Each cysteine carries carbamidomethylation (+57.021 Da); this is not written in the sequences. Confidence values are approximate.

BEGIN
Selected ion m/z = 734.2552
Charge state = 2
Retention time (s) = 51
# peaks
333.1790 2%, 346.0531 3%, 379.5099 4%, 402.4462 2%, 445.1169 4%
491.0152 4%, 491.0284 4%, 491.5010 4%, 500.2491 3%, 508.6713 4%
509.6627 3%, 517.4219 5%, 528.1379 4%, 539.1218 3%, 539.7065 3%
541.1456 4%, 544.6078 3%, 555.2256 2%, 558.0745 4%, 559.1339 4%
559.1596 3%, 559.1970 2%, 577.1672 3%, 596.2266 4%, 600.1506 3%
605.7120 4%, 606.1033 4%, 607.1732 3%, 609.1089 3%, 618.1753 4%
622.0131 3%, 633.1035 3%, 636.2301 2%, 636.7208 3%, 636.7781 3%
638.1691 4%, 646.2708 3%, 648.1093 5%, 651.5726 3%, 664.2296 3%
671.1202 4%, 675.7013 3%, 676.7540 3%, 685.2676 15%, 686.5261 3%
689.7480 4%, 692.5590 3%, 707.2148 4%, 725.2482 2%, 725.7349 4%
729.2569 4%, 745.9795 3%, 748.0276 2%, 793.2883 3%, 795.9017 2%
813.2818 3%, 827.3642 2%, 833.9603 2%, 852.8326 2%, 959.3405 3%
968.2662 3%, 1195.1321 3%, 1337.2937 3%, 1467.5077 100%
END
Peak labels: y3 +EGK 333.1790; y8 968.2662; b5 500.2491; y6-H3PO4 646.2708; y7-H3PO4 813.2818; b8-H3PO4 793.2883; b10-H2O++ 559.1596; prec-H3PO4++ 685.2676; prec-H2O++ 725.2482; prec-NH3++ 725.7349; prec 1467.5077
Likeliest peptide: KGNAEGS[+79.9663]S[+79.9663]DEEGK, 90%
Monoisotopic mass: 1466.4964 Da; Precursor mass error: -0.4 ppm; Backbone bonds with an ion: 2 of 12; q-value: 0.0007; Protein's organism: Homo sapiens; Precursor neutral mass: 1466.496 Da; Order not shown by the fragments: K1-E5, G6-E10, E11-K13

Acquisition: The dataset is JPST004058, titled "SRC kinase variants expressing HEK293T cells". Organism(s): Homo sapiens. Conditions of this sample: strain: HEK293T; material: cell lysate; extract: TiO2 phosphopeptide enrichment; genotype: GFP only (control). Digested with trypsin.